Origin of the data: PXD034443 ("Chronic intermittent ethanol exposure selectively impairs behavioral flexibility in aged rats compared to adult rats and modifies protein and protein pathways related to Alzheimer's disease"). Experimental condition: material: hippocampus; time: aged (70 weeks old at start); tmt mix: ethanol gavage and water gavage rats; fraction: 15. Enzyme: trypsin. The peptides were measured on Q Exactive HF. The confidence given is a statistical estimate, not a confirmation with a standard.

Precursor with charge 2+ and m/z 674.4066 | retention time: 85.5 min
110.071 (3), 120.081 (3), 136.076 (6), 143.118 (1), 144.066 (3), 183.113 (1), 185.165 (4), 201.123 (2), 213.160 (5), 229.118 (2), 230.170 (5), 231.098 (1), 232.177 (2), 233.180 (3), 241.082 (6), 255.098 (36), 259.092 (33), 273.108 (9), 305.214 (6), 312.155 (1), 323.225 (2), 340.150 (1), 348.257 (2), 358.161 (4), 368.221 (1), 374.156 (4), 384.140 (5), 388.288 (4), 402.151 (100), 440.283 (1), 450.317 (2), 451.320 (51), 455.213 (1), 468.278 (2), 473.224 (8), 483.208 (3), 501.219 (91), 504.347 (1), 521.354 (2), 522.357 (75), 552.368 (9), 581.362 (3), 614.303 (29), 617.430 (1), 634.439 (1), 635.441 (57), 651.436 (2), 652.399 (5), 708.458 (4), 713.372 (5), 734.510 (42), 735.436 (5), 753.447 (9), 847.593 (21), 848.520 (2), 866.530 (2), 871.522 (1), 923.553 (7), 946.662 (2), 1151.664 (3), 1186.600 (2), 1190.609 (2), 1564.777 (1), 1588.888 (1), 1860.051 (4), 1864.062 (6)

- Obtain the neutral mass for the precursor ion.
  A neutral mass of 1346.799 Da follows from (m/z − 1.00728) × 2.

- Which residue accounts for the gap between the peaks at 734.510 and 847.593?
  For a gap of 113.083, the match is leucine or isoleucine (L/I), with residue mass 113.084.

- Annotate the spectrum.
  451.320 = y1 +K[+304.2071], 522.357 = y2 +A, 635.441 = y3 +I, 734.510 = y4 +V, 847.593 = y5 +I, 946.662 = y6 +V, 144.066 = b1 +[+42.0106]-T, 273.108 = b2 +E, 402.151 = b3 +E, 501.219 = b4 +V, 614.303 = b5 +I, 713.372 = b6 +V, 504.347 = y2-H2O, 617.430 = y3-H2O, 255.098 = b2-H2O, 384.140 = b3-H2O, 483.208 = b4-H2O, 374.156 = a3, 473.224 = a4, 185.165 = VI-CO internal, 201.123 = EV-CO internal, 213.160 = VI internal, 229.118 = EV internal, 231.098 = EE-CO internal, 241.082 = EE-H2O internal, 259.092 = EE internal, 340.150 = EEV-H2O internal, 358.161 = EEV internal, 305.214 = tag ion

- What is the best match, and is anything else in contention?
  [+42.0106]-TEEVIVIAK[+304.2071] 0.99

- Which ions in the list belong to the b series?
  b1, b2, b3, b4, b5 and b6.

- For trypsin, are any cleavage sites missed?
  It has none.